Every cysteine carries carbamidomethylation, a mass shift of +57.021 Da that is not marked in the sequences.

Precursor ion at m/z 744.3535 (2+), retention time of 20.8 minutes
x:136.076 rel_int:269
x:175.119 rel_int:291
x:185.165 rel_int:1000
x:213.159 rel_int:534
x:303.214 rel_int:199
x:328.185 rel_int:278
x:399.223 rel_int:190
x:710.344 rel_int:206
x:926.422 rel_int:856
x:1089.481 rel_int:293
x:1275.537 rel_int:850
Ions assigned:
mz,ion
175.119,y1 +R
303.214,y2 +K
710.344,y5 +YDE
926.422,y7 +SE
1089.481,y8 +Y
1275.537,y10 +DA
213.159,b2 +IV
328.185,b3 +D
399.223,b4 +A
185.165,a2
136.076,Imm-Y
Rank 1: IVDAYSEYDEKR (99%)
Modified residues: none
Calculated mass: 1486.6940 Da
Precursor mass error: -1.0 ppm
Intensity explained: 100%
Cleavages seen: 7 of 11
Neutral mass: 1486.692 Da

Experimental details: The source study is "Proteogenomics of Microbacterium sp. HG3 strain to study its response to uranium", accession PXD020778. Species: Microbacterium sp. Conditions of this sample: strain: HG3. Protease for the digest: trypsin. Acquisition instrument: Q Exactive HF.